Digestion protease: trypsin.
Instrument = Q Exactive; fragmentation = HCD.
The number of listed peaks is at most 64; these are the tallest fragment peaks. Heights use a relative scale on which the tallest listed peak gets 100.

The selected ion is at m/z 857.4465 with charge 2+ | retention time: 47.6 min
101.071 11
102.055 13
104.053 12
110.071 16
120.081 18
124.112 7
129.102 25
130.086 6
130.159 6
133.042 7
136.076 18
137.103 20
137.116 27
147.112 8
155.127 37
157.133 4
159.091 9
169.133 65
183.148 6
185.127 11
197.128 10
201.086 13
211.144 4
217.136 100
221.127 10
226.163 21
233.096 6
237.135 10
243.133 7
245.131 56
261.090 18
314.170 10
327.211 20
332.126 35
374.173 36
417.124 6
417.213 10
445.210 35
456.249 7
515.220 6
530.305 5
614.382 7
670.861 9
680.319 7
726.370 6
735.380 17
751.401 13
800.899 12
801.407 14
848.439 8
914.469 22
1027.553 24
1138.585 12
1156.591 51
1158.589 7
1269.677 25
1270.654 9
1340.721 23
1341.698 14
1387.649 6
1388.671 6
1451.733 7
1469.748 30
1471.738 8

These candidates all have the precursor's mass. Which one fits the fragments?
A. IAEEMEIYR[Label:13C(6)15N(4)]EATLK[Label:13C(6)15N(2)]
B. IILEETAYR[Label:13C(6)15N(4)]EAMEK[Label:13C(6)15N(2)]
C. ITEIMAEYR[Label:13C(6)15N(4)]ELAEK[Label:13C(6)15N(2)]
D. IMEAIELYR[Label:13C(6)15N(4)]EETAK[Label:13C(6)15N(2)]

Best fit: D
b and y ions with a match: 4 for A, 2 for B, 2 for C and 17 for D.

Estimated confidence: 0.99
Matched peaks: 102.055 is imm(E), 104.053 is imm(M), 136.076 is imm(Y), 137.116 is y1-H2O, 155.127 is y1, 157.133 is int(AI-CO), 185.127 is int(AI), 201.086 is int(EA), 217.136 is a2, 226.163 is y2, 233.096 is int(ME-CO), 243.133 is int(IE), 245.131 is b2, 261.090 is int(ME), 314.170 is int(EAI), 327.211 is y3, 332.126 is int(MEA), 374.173 is b3, 417.213 is a4, 445.210 is b4, 456.249 is y4, 670.861 is y11++, 726.370 is y12-H2O++, 735.380 is y12++, 751.401 is y6, 800.899 is y13++, 801.407 is y13++ isotope, 848.439 is parent-H2O++, 914.469 is y7, 1027.553 is y8, 1138.585 is y9-H2O, 1156.591 is y9, 1269.677 is y10, 1340.721 is y11, 1451.733 is y12-H2O, 1469.748 is y12